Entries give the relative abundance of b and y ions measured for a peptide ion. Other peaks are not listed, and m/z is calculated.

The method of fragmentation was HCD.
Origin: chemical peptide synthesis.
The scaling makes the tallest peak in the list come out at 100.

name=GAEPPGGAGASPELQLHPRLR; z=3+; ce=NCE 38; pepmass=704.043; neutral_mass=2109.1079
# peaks
129.066; 15 <b2>
175.119; 22 <y1>
258.108; 6 <b3>
271.182; 3 <y4(2+)>
288.203; 5 <y2>
396.254; 2 <y6(2+)>
460.283; 2 <y7(2+)>
516.825; 12 <y8(2+)>
541.357; 13 <y4>
581.346; 3 <y9(2+)>
629.873; 23 <y10(2+)>
673.389; 17 <y11(2+)>
678.416; 7 <y5>
708.907; 12 <y12(2+)>
737.418; 36 <y13(2+)>
772.936; 14 <y14(2+)>
791.500; 3 <y6>
801.447; 34 <y15(2+)>
829.958; 100 <y16(2+)>
878.484; 89 <y17(2+)>
919.558; 3 <y7>
927.011; 10 <y18(2+)>
1032.642; 3 <y8>
1258.738; 7 <y10>
1345.770; 3 <y11>

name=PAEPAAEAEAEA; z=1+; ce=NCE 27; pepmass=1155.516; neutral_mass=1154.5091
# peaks
169.097; 16 <b2>
298.140; 53 <b3>
395.193; 11 <b4>
466.230; 39 <b5>
537.267; 69 <b6>
666.309; 95 <b7>
737.346; 70 <b8>
858.384; 92 <y9>
866.389; 100 <b9>
937.426; 77 <b10>
987.427; 11 <y10>
1066.469; 78 <b11>

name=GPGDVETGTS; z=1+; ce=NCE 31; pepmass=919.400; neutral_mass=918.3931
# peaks
155.081; 14 <b2>
327.130; 100 <b4>
426.198; 63 <b5>
555.241; 40 <b6>
656.289; 35 <b7>
713.310; 20 <b8>

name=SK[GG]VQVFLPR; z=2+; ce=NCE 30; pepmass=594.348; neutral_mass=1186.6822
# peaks
175.119; 13 <y1>
272.172; 32 <y2>
330.177; 22 <b2>
385.256; 16 <y3>
429.246; 23 <b3>
532.324; 31 <y4>
550.832; 4 <y8(2+)>
557.304; 6 <b4>
631.393; 28 <y5>
656.373; 6 <b5>
759.451; 71 <y6>
803.441; 5 <b6>
858.520; 100 <y7>
916.525; 6 <b7>